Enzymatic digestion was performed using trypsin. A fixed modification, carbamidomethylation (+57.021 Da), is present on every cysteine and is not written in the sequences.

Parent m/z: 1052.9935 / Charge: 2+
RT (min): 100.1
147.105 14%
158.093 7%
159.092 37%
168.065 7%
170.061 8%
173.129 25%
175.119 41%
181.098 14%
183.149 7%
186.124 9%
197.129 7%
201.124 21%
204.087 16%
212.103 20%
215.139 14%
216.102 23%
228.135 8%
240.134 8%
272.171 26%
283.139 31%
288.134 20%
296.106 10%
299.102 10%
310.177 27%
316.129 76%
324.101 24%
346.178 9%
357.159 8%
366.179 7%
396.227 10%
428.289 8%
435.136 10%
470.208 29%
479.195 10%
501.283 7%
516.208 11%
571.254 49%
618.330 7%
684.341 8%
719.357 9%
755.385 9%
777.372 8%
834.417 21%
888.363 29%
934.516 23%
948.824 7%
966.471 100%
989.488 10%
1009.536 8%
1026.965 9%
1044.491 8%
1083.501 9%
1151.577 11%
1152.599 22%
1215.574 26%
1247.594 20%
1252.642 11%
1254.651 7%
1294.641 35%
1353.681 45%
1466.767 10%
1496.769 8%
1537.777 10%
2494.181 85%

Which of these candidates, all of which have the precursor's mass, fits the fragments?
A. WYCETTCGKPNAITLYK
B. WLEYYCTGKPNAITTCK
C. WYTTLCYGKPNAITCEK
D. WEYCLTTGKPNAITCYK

Candidate D.

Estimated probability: 0.99
Fragment assignments: y2 (310.177), y3 (470.208), y4 (571.254), y5 (684.341), y6 (755.385), y8 (966.471), y10 (1151.577), y11 (1252.642), y12 (1353.681), y13 (1466.767), b2 (316.129), b3 (479.195), a2 (288.134), p-17^2+ (1044.491), int. PNA (283.139), int. PNAI (396.227), W immonium (159.092)